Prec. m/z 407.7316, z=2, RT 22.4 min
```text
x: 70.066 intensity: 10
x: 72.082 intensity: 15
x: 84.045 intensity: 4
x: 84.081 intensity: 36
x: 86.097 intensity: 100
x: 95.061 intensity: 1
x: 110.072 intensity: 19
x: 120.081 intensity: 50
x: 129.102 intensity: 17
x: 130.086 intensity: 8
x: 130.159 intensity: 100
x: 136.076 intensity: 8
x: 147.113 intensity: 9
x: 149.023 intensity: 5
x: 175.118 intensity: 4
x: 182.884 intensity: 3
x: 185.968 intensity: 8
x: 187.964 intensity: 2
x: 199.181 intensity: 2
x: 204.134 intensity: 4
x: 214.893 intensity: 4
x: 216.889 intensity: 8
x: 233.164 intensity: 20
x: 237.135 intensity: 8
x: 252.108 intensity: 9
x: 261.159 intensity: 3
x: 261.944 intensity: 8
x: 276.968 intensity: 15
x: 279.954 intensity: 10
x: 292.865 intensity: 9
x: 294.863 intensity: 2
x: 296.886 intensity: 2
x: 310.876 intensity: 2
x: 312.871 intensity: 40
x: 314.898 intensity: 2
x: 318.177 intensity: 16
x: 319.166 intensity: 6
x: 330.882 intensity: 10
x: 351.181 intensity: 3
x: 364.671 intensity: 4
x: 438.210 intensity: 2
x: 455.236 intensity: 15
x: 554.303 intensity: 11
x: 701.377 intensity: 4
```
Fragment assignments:
72.082 Imm-V
84.081 Imm-K-NH3
86.097 Imm-L/I
110.072 Imm-H
120.081 Imm-F
129.102 y1-H2O
130.086 y1-NH3
147.113 y1
204.134 y2
233.164 a2
237.135 int(VH)
252.108 int(HN)
261.159 b2
318.177 y3
438.210 y4-NH3
455.236 y4
554.303 y5
701.377 y6
Possible sequences:
  LFVHNGK: 0.99
Modified residues: none
Explained intensity: 56%
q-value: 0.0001
Neutral mass: 813.449 Da
Residues the ladder does not order: none

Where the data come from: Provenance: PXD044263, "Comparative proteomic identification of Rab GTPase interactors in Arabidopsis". This sample is of Arabidopsis thaliana origin. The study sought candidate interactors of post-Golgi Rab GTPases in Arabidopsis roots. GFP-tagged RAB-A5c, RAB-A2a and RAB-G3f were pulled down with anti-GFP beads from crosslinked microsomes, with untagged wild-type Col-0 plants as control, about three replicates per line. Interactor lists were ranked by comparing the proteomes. Conditions of this sample: strain: Col-0; material: roots; treatment: naphthyl acetic acid; dose: 5 µM; time: 3 days after treatment (17 days growth); medium: 0.3x Murashige and Skoog, 1% sucrose, liquid; extract: anti-GFP co-immunoprecipitation of crosslinked microsomes. Digest: trypsin. Tandem mass spectra were obtained on Q Exactive.